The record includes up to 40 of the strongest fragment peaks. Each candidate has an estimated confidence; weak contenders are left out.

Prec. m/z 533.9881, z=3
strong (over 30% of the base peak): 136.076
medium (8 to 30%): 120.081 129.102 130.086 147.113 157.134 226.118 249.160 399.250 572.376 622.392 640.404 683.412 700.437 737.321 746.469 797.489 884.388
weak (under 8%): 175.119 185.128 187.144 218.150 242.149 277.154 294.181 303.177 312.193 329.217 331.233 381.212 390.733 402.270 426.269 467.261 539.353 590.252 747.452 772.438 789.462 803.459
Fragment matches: {"y1 +K": 147.113, "y2 +A": 218.150, "y3 +L": 331.233, "y4 +A": 402.270, "y6 +GL": 572.376, "y7 +Q": 700.437, "y8 +P": 797.489, "y8++": 399.250, "b3 +KLS": 329.217, "b4 +P": 426.269, "b5 +L": 539.353, "b6 +T": 640.404, "b7 +Y": 803.459, "y1-H2O": 129.102, "y1-NH3": 130.086, "y7-NH3": 683.412, "y8-NH3++": 390.733, "b3-NH3": 312.193, "b6-H2O": 622.392, "int(LA-CO)": 157.134, "int(LA)": 185.128, "int(PQ)": 226.118, "int(GLA)": 242.149, "int(PQGLA)": 467.261, "imm Y": 136.076}
Match: KLSPLTYPQGLALAK, probability 99%
Mods: none
Chemical formula: C75H126N18O20
Precursor error: +1.8 ppm
Intensity explained: 72%
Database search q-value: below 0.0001
Source protein: Uncharacterized protein (DPMN_034736, A0A9D4M814)
Protein's organism: Dreissena polymorpha
Observed mass: 1598.942 Da

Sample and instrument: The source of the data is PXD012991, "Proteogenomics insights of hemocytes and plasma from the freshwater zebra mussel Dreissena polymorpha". The biological material was derived from Dreissena polymorpha. The enzyme used for digestion was trypsin. The instrument in this experiment was Q Exactive.